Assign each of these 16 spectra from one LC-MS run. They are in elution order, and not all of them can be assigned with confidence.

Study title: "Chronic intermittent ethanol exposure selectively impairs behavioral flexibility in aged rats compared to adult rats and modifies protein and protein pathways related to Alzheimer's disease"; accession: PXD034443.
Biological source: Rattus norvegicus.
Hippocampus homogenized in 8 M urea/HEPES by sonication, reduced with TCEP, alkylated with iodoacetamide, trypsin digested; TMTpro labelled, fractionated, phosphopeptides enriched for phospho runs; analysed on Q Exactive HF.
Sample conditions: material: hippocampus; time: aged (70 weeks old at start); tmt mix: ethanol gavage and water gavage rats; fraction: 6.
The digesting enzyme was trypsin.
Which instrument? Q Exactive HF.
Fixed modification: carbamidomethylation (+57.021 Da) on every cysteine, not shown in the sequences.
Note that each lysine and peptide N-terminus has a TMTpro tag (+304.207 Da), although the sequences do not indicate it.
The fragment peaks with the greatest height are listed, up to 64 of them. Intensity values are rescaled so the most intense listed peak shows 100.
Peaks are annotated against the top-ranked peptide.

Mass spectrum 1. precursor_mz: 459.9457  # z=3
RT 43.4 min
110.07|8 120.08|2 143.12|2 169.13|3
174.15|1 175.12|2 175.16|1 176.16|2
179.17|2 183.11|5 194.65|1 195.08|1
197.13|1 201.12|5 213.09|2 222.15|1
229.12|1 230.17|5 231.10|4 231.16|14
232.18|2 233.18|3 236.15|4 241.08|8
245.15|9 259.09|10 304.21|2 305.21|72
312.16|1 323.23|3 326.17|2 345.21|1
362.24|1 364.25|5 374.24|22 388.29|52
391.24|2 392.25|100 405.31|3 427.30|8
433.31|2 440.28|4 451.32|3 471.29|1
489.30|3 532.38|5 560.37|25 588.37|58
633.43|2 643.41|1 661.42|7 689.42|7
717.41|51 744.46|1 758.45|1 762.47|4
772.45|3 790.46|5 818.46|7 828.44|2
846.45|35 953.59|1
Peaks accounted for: none made
Best hit: no reliable match

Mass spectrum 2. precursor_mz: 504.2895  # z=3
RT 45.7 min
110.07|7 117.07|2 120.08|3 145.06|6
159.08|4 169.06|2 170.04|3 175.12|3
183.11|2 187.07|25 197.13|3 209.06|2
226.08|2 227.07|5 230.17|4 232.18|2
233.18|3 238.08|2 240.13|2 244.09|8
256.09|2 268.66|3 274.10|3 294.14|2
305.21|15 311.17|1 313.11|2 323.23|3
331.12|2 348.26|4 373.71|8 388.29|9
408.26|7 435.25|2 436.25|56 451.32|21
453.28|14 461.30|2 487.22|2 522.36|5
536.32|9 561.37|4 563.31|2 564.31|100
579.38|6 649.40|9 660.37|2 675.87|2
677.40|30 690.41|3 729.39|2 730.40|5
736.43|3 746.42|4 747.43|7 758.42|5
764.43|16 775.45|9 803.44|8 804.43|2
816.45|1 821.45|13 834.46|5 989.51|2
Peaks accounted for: b2 = 564.31 | b1 = 436.25 | b3 = 677.40 | y1 = 451.32 | b4 = 764.43 | tag ion = 305.21 | b5 = 821.45 | a3 = 649.40 | a2 = 536.32 | b5-18 = 803.44 | a1 = 408.26 | y5 = 747.43 | y3 = 579.38 | int SG = 145.06 | y6 = 834.46 | y5-17 = 730.40 | y2 = 522.36 | b4-18 = 746.42 | y3-18 = 561.37 | y4 = 690.41 | a4 = 736.43 | int SG-28 = 117.07 | b3-17 = 660.37 | b7 = 989.51 | int GE[-18.0106] = 169.06 | int SGE[-18.0106]G = 313.11 | int GE[-18.0106]G = 226.08 | int SGE[-18.0106] = 256.09 | b5-17 = 804.43 | int SGE[-18.0106]-18 = 238.08 | y6-18 = 816.45
Best hit: MQLSGE[-18.0106]GAK
Confidence: fairly high
PTMs: dehydration on E6; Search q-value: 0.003; Protein match: Mitochondrial 2-oxoglutarate/malate carrier protein (Slc25a11, P97700); Residues: 49-57; Taxon: Rattus norvegicus

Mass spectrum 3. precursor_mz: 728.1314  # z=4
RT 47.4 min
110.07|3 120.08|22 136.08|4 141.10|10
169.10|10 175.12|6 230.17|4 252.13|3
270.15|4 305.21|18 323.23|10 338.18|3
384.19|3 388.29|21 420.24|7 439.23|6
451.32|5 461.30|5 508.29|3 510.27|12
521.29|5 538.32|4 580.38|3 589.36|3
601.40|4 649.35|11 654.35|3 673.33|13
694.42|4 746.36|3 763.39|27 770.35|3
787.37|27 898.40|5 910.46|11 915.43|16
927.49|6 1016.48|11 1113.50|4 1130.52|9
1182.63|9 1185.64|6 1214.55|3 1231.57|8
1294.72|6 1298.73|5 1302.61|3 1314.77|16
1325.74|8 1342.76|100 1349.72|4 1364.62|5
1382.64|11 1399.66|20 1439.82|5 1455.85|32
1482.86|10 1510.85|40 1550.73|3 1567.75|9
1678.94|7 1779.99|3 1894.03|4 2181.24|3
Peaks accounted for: b6 = 1342.76 | b8 = 1510.85 | b4 = 763.39 | y6 = 787.37 | imm. F = 120.08 | y12 = 1399.66 | tag ion = 305.21 | a6 = 1314.77 | y7 = 915.43 | y5 = 673.33 | y4 = 510.27 | y8 = 1016.48 | y12-17 = 1382.64 | b3 = 649.35 | b5 = 910.46 | a8 = 1482.86 | int PA = 169.10 | int PA-28 = 141.10 | y14 = 1567.75 | y9 = 1130.52 | y10 = 1231.57 | b6-17 = 1325.74 | b10 = 1678.94 | b1 = 420.24 | y3 = 439.23 | y1 = 175.12 | b2 = 521.29 | y7-17 = 898.40 | b7 = 1439.82 | y9-17 = 1113.50 | b12 = 1894.03 | int KPA = 601.40 | int PAT = 270.15 | int NFK = 694.42 | imm. Y = 136.08 | y10-17 = 1214.55 | y11 = 1302.61 | int FK = 580.38 | b11 = 1779.99 | y14-17 = 1550.73 | y6-17 = 770.35 | y2 = 338.18 | b4-17 = 746.36 | int PAT-18 = 252.13 | int PATN = 384.19
Best hit: N[+0.9840]TQNFKPAPATNTQNYATYR
Confidence: high
PTMs: deamidation on N1; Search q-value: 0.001; Protein match: Glutamate receptor 3 (Gria3, P19492); Residues: 856-875; Taxon: Rattus norvegicus

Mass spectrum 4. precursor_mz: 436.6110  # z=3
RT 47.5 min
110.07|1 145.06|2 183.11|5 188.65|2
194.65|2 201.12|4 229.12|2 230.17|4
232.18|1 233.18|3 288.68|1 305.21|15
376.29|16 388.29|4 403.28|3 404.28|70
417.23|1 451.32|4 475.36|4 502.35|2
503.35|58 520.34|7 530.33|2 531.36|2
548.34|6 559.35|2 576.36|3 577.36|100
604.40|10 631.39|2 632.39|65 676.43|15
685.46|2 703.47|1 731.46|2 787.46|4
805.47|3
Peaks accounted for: y3 = 577.36 | b1 = 404.28 | b3 = 632.39 | b2 = 503.35 | a1 = 376.29 | tag ion = 305.21 | y4 = 676.43 | a3 = 604.40 | y2 = 520.34 | y1 = 451.32 | int VE-28 = 201.12 | y5-18 = 787.46 | a2 = 475.36 | y5 = 805.47 | int VE = 229.12 | y3-18 = 559.35 | b4 = 731.46 | a4 = 703.47
Best hit: VVEVGS[-18.0106]K
Confidence: fairly high
PTMs: dehydration on S6; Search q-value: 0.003

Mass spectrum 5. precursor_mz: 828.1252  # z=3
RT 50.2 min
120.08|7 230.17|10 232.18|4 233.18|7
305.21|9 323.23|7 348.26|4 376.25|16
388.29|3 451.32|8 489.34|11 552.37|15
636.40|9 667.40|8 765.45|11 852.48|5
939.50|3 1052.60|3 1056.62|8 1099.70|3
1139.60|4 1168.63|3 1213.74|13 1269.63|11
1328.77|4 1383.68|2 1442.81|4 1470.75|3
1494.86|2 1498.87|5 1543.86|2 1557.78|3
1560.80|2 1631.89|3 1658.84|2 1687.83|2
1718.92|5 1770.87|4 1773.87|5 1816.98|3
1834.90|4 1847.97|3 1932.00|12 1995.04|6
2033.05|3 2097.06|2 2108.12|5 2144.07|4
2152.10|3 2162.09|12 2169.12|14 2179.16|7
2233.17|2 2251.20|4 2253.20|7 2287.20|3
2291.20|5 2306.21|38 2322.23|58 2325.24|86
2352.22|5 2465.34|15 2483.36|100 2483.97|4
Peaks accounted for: b1 = 376.25 | y2 = 552.37 | y5 = 1213.74 | b2 = 489.34 | b4 = 765.45 | b9 = 1269.63 | tag ion = 305.21 | b3 = 636.40 | y1 = 451.32 | y3 = 667.40 | imm. F = 120.08 | b5 = 852.48 | a1 = 348.26 | y7 = 1442.81 | y6 = 1328.77 | y4 = 1099.70 | b6 = 939.50 | b10 = 1383.68 | y8 = 1543.86
Best hit: ALFESSTNN[+0.9840]NKDTK
Confidence: high
PTMs: deamidation on N9; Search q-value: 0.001

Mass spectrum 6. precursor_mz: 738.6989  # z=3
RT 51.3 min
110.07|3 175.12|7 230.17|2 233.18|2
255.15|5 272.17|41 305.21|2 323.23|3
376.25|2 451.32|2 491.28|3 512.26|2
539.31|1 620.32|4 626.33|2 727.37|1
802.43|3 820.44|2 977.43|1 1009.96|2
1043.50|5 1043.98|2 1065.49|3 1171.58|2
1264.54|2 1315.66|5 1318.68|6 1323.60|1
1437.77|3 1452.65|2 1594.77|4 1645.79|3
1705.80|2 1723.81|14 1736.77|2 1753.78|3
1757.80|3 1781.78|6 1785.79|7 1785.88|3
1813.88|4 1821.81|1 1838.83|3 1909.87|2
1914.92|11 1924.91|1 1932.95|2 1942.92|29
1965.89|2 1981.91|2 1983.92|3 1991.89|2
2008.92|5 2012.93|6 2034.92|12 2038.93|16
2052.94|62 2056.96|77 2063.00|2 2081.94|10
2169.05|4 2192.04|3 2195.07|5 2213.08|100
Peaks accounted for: y2 = 272.17 | b17 = 1942.92 | y17 = 1723.81 | a17 = 1914.92 | y1 = 175.12 | y2-17 = 255.15 | b16 = 1813.88 | y16 = 1594.77 | b3 = 620.32 | b14 = 1645.79 | b2 = 491.28 | a16 = 1785.88 | y18 = 1838.83 | b5-18 = 802.43 | tag ion = 305.21 | y6 = 626.33 | b5 = 820.44 | y13-17 = 1264.54 | b8 = 1171.58 | y17-18 = 1705.80 | b1 = 376.25 | b17-18 = 1924.91 | y7 = 727.37 | y18-17 = 1821.81
Best hit: ADEVTLSEAGSTTGPAEPR, carrying a sodium ion in place of a proton (+21.982 Da) at an undetermined site
Confidence: fairly high
Protein match: Paralemmin-1 (Palm, Q920Q0); Residues: 238-256; Taxon: Rattus norvegicus

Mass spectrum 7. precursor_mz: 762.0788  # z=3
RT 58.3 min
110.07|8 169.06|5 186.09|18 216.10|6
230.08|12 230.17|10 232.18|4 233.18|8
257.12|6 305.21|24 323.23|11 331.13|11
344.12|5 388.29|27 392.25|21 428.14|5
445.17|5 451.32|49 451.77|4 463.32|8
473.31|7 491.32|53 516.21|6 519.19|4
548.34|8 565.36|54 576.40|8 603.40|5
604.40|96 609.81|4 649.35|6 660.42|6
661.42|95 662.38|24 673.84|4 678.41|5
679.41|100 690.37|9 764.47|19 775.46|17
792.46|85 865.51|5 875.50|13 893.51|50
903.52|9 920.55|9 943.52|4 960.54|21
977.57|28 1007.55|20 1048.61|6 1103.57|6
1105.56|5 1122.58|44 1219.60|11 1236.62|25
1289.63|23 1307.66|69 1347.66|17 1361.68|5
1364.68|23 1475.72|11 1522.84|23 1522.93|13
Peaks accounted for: y3 = 679.41 | b3 = 604.40 | b4 = 661.42 | b5 = 792.46 | b10 = 1307.66 | y2 = 565.36 | b2 = 491.32 | b6 = 893.51 | y1 = 451.32 | b8 = 1122.58 | y6 = 977.57 | b9 = 1236.62 | tag ion = 305.21 | y3-17 = 662.38 | b11 = 1364.68 | b1 = 392.25 | y6-17 = 960.54 | b7 = 1007.55 | a5 = 764.47 | int NA = 186.09 | y4-17 = 775.46 | b11-17 = 1347.66 | b6-18 = 875.50 | int ND = 230.08 | b12-17 = 1475.72 | b9-17 = 1219.60 | int TND = 331.13 | y5 = 920.55 | y5-17 = 903.52 | a2 = 463.32 | a3 = 576.40 | y2-17 = 548.34 | b2-18 = 473.31 | y7 = 1048.61 | int TN = 216.10 | int AGQ = 257.12 | int NDN = 344.12 | int TNDN = 445.17 | b8-17 = 1105.56 | a6 = 865.51
Best hit: SVIGMTNDNAGQLNNK
Confidence: high
PTMs: only the fixed ones; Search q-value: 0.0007; Protein match: Microtubule-associated protein (Map4, A0A8I5ZRQ1); Residues: 215-230; Taxon: Rattus norvegicus

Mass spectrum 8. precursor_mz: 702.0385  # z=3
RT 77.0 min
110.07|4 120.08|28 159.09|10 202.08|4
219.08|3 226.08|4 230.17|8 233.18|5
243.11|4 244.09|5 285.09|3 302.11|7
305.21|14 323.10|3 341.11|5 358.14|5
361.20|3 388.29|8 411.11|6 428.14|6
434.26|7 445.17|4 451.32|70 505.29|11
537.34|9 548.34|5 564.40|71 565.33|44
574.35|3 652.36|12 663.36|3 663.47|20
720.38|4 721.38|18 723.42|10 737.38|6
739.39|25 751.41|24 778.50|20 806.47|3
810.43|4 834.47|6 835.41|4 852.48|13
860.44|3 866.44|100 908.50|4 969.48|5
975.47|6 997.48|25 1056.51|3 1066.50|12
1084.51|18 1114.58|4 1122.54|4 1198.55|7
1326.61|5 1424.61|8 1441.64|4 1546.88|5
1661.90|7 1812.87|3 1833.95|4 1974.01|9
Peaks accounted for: b4 = 866.44 | y2 = 564.40 | y1 = 451.32 | b2 = 565.33 | b5 = 997.48 | b3 = 751.41 | y3 = 663.47 | y4 = 778.50 | b6 = 1084.51 | tag ion = 305.21 | b6-18 = 1066.50 | a3 = 723.42 | imm. W = 159.09 | a2 = 537.34 | b9-17 = 1424.61 | b7 = 1198.55 | int WD = 302.11 | a5 = 969.48 | int NQD = 358.14 | int QD = 244.09 | b8 = 1326.61 | b9 = 1441.64 | int SNQD = 445.17 | int NQ = 243.11 | int SN = 202.08 | int MS = 219.08 | a6 = 1056.51
Best hit: PYWDMSNQDVIK
Confidence: high
PTMs: only the fixed ones; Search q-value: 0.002

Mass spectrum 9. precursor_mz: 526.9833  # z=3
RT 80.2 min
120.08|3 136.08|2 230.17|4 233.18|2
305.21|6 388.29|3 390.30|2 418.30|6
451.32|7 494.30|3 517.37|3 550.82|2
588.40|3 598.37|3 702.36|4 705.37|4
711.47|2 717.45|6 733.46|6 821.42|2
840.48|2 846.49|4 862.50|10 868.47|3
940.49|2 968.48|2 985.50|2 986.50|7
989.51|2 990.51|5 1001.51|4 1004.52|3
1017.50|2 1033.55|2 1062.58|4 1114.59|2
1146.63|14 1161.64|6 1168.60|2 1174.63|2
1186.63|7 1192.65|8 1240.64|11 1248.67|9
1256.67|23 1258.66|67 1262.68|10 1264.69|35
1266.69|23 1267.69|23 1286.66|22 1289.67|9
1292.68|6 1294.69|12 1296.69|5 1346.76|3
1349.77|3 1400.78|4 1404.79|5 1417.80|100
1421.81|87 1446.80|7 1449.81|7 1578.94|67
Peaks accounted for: precursor = 1578.94 | y4 = 862.50 | y1 = 451.32 | b4 = 717.45 | y7 = 1161.64 | tag ion = 305.21 | b1 = 418.30 | y6 = 1062.58 | b5 = 868.47 | b3 = 588.40 | b2 = 517.37 | imm. F = 120.08 | y3 = 711.47 | a1 = 390.30 | a5 = 840.48
Best hit: IVAEEFLK with a sodium ion in place of a proton (+21.982 Da); the site is not settled
Confidence: low

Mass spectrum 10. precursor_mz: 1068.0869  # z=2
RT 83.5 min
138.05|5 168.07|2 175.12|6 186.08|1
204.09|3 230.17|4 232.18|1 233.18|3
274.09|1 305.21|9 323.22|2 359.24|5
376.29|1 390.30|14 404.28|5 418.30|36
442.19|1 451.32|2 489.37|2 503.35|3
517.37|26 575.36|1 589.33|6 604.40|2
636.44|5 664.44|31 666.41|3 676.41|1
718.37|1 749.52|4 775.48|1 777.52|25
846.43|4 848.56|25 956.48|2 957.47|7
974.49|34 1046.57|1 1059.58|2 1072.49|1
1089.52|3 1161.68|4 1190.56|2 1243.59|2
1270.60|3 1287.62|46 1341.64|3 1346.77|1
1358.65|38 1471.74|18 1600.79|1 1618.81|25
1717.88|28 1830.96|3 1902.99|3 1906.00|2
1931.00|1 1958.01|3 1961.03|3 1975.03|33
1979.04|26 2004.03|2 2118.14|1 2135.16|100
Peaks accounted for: precursor = 2135.16 | y12 = 1287.62 | y13 = 1358.65 | b1 = 418.30 | y9 = 974.49 | b3 = 664.44 | y16 = 1717.88 | b2 = 517.37 | y15 = 1618.81 | b4 = 777.52 | b5 = 848.56 | y14 = 1471.74 | a1 = 390.30 | tag ion = 305.21 | y9-17 = 957.47 | y5 = 589.33 | y1 = 175.12 | y3 = 359.24 | a3 = 636.44 | b8 = 1161.68 | a4 = 749.52 | y8 = 846.43 | y13-17 = 1341.64 | y12-17 = 1270.60 | y10 = 1089.52 | a2 = 489.37 | y9-18 = 956.48 | precursor-17(2+) = 1059.58 | y11 = 1190.56 | b10 = 1346.77 | y10-17 = 1072.49 | int PTDQ = 442.19 | y6 = 718.37 | y15-18 = 1600.79
Best hit: IVFIAPTDQGAETEALR
Confidence: high
PTMs: only the fixed ones; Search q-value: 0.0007; Protein match: 55 kDa erythrocyte membrane protein (Mpp1, Q6F6B2); Residues: 398-414; Taxon: Rattus norvegicus

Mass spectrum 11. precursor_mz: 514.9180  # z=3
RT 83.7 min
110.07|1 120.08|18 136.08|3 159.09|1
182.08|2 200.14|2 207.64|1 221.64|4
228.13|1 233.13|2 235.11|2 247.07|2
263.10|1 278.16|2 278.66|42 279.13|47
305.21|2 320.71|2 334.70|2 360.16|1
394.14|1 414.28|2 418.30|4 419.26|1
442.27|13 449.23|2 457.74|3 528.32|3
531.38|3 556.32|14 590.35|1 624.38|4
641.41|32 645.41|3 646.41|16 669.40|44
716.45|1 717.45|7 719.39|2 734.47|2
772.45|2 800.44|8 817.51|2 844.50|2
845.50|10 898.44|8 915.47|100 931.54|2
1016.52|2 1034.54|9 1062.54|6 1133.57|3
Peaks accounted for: b5 = 915.47 | y2 = 279.13 | b3 = 669.40 | b2(2+) = 278.66 | a3 = 641.41 | imm. F = 120.08 | b2 = 556.32 | b1 = 442.27 | a6 = 1034.54 | b4 = 800.44 | b5-17 = 898.44 | b6 = 1062.54 | b1(2+) = 221.64 | imm. Y = 136.08 | b7 = 1133.57 | a2 = 528.32 | int MD = 247.07 | int NI-28 = 200.14 | tag ion = 305.21 | b5-18(2+) = 449.23 | y1 = 182.08 | a4 = 772.45 | a1 = 414.28 | int DF-28 = 235.11 | int IMD = 360.16 | int MDF = 394.14 | int NI = 228.13 | imm. H = 110.07 | int DF = 263.10
Best hit: HNIMDFAMPY
Confidence: high
PTMs: only the fixed ones; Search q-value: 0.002; Protein match: Clathrin heavy chain 1 (Cltc, P11442); Residues: 1589-1598; Taxon: Rattus norvegicus

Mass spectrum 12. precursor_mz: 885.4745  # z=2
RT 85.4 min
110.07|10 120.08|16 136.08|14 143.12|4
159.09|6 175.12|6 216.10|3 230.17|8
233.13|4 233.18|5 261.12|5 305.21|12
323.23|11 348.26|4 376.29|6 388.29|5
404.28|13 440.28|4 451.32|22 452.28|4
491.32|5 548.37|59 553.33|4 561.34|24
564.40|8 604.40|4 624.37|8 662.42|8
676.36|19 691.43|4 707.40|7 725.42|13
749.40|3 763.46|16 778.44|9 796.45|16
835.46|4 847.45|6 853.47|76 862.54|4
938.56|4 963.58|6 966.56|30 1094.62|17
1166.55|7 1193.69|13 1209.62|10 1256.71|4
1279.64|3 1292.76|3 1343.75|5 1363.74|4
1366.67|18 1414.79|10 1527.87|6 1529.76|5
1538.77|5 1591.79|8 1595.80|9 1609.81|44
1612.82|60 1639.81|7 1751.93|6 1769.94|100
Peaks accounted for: y5 = 561.34 | y6 = 676.36 | b1 = 404.28 | tag ion = 305.21 | a1 = 376.29 | imm. W = 159.09 | y1 = 175.12 | b2 = 491.32 | b3 = 604.40 | b4 = 691.43
Best hit: VSLSTWDDVLSSR selected as M+1
Confidence: fairly high
PTMs: only the fixed ones; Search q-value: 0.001; Protein match: Spectrin repeat containing nuclear envelope protein 1 (Syne1, A0ABK0LEP2); Residues: 2182-2194; Taxon: Rattus norvegicus

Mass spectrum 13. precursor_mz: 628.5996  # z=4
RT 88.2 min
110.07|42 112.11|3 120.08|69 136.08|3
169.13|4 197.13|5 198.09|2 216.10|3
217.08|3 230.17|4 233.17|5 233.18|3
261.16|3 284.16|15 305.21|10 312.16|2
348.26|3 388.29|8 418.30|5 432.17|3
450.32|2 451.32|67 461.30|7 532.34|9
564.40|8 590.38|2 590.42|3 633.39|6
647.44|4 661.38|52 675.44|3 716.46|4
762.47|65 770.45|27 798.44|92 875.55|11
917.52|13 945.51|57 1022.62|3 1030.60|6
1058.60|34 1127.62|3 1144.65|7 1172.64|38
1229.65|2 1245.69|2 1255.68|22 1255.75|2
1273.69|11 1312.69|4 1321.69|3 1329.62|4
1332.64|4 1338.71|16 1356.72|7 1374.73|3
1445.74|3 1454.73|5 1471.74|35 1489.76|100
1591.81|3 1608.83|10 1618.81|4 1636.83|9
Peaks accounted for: b10 = 1489.76 | b4 = 798.44 | imm. F = 120.08 | y1 = 451.32 | y4 = 762.47 | b5 = 945.51 | b3 = 661.38 | imm. H = 110.07 | b7 = 1172.64 | b10-18 = 1471.74 | b6 = 1058.60 | a4 = 770.45 | b8-18 = 1255.68 | a5 = 917.52 | y5 = 875.55 | b8 = 1273.69 | tag ion = 305.21 | a11 = 1608.83 | b11 = 1636.83 | b2 = 532.34 | y2 = 564.40 | b9-18 = 1356.72 | a7 = 1144.65 | a3 = 633.39 | a6 = 1030.60 | b1 = 418.30 | int T[-18.0106]I = 197.13 | int FL-28 = 233.17 | b11-18 = 1618.81 | y3 = 647.44 | int T[-18.0106]I-28 = 169.13 | b9 = 1374.73 | int NT = 216.10 | int TD = 217.08 | int NTTD = 432.17 | int FL = 261.16 | y6 = 1022.62 | int NT-18 = 198.09 | int LDT[-18.0106] = 312.16 | a8 = 1245.69
Best hit: LNEHFLNTTDFLDT[-18.0106]IK
Confidence: fairly high
Lower-ranked matches: LNEHFLNTTDFLD[-18.0106]TIK - very low
Localization is not certain.
PTMs: dehydration on T14; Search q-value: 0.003

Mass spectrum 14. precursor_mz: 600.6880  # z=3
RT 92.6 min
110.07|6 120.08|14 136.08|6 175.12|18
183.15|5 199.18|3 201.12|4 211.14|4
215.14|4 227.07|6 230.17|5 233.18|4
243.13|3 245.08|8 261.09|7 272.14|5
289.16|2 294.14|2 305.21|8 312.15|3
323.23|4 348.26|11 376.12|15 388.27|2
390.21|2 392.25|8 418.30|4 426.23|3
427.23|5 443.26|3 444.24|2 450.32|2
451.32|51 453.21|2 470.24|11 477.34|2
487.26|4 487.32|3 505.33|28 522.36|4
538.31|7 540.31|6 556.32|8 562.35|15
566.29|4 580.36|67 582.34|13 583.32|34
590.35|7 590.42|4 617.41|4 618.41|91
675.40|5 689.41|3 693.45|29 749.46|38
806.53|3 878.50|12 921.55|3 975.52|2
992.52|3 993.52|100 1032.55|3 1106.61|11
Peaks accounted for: b6 = 993.52 | b3 = 618.41 | y2 = 580.36 | y1 = 451.32 | b4 = 749.46 | y3 = 693.45 | b2 = 505.33 | int MED = 376.12 | y2-18 = 562.35 | b5 = 878.50 | b7 = 1106.61 | tag ion = 305.21 | b1 = 392.25 | int ED = 245.08 | int ME = 261.09 | int ED-18 = 227.07 | a3 = 590.42 | int LE-28 = 215.14 | int LE = 243.13 | y4 = 806.53 | b2-18 = 487.32 | y5 = 921.55 | b6-18 = 975.52 | a2 = 477.34
Best hit: SLLMEDLLEK selected as M+1
Confidence: high
PTMs: only the fixed ones; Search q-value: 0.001

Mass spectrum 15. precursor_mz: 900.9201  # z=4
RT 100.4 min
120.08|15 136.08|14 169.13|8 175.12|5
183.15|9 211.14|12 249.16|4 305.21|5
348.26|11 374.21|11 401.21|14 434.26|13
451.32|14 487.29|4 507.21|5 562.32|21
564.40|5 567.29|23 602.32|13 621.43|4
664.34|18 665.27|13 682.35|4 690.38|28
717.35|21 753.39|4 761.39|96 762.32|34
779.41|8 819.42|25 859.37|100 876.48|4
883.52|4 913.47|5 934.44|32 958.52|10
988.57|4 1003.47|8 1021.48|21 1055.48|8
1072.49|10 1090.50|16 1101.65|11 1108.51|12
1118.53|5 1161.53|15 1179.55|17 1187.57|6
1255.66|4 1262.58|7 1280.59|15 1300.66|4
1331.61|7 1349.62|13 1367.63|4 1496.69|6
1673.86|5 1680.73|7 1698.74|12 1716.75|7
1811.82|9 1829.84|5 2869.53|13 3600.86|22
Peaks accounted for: y7 = 859.37 | y7-98 = 761.39 | y6 = 762.32 | b5 = 934.44 | b3 = 690.38 | b4 = 819.42 | y5-98 = 567.29 | b6 = 1021.48 | int PLYLDD = 717.35 | b2 = 562.32 | y6-98 = 664.34 | b8 = 1179.55 | b7-18 = 1090.50 | imm. F = 120.08 | b9 = 1280.59 | b8-18 = 1161.53 | y3 = 401.21 | imm. Y = 136.08 | b1 = 434.26 | y5 = 665.27 | int PLYLD = 602.32 | b10-18 = 1349.62 | b7 = 1108.51 | int LP = 211.14 | b13-18 = 1698.74 | int PLY = 374.21 | b14-18 = 1811.82 | int LP-28 = 183.15 | b6-18 = 1003.47 | b9-18 = 1262.58 | b13 = 1716.75 | y11-98 = 1187.57 | b11-18 = 1496.69 | y1 = 175.12 | y15-98 = 1673.86 | int YLDD = 507.21 | b14 = 1829.84 | tag ion = 305.21 | y12-98 = 1300.66 | b10 = 1367.63 | int LPLY = 487.29
Best hit: EQQEDSSATSFSDLPLYLDDPVPPPS[+79.9663]PER
Confidence: high
PTMs: phosphorylation on S26; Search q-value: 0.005; Protein match: IQ motif and Sec7 domain ArfGEF 2 (Iqsec2, A0A8I6GKX8); Residues: 503-531; Taxon: Rattus norvegicus

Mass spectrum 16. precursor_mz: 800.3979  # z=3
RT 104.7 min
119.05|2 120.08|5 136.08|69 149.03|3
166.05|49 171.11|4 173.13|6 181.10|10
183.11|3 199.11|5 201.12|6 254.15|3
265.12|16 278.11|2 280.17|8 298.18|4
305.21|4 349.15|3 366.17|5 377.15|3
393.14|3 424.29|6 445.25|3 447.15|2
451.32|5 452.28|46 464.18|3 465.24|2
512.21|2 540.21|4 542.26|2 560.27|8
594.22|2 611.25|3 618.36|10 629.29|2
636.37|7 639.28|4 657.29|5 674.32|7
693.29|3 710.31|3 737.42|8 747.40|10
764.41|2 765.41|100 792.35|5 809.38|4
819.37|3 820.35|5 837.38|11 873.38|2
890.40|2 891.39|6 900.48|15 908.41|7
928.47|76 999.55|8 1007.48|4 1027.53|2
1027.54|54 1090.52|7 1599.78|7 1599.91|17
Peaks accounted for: b4 = 765.41 | b5 = 928.47 | imm. Y = 136.08 | b6 = 1027.54 | y1 = 166.05 | b1 = 452.28 | y2 = 265.12 | a5 = 900.48 | b3-18 = 618.36 | b4-18 = 747.40 | int PT-18 = 181.10 | int PTVFD = 560.27 | a6 = 999.55 | a4 = 737.42 | int VPT-18 = 280.17 | int PTVFDN = 674.32 | b3 = 636.37 | a1 = 424.29 | y2-64 = 201.12 | y3 = 366.17 | imm. F = 120.08 | int PT = 199.11 | int VPT = 298.18 | tag ion = 305.21 | int FDNY = 540.21 | int AV = 171.11 | int FDN = 377.15 | int DNYA = 464.18 | int DNY = 393.14 | int NYA = 349.15 | int PTVF = 445.25 | y4 = 465.24 | int NY = 278.11
Best hit: FPSEYVPTVFDNYAVTVM[+15.9949]
Confidence: high
PTMs: oxidation on M18; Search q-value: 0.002; Protein match: Cell division control protein 42 homolog (Cdc42, Q8CFN2); Residues: 28-45; Taxon: Rattus norvegicus